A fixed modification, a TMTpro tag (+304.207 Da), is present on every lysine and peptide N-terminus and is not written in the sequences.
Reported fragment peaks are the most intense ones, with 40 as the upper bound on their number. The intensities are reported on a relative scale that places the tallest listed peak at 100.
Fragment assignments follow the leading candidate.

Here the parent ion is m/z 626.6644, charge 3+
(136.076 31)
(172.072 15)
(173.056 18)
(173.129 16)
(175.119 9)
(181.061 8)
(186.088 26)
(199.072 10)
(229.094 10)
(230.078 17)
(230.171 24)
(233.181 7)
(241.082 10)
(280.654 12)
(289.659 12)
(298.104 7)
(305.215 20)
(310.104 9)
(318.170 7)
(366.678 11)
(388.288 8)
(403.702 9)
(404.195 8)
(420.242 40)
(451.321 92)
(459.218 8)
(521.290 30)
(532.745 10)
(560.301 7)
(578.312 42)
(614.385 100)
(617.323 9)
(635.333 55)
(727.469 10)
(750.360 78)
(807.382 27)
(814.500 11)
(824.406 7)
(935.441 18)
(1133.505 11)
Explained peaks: y1 (451.321), y2 (614.385), y3 (727.469), y4 (814.500), b1 (420.242), b2 (521.290), b3 (578.312), b4 (635.333), b5 (750.360), b6 (807.382), b7 (935.441), b3-H2O (560.301), b4-H2O (617.323), b9-H2O (1133.505), internal GD (173.056), internal GQ (186.088), internal GGD (230.078), imm. Y (136.076), tag ion (305.215)
Peptide candidates:
1) DTGGDGQESLYK | 0.99
Molecular formula: C68[13C]14H130N16[15N]4O29; Precursor error: +2.7 ppm; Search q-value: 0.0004; Protein's organism: Rattus norvegicus; Measured neutral mass: 1876.971 Da; Residues the ladder does not order: none

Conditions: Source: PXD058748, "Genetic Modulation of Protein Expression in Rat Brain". Biological source: Rattus norvegicus. Recorded for this sample: material: whole brain. For digestion, trypsin was used. The measurements used Orbitrap Fusion as the mass spectrometer and HCD for fragmentation.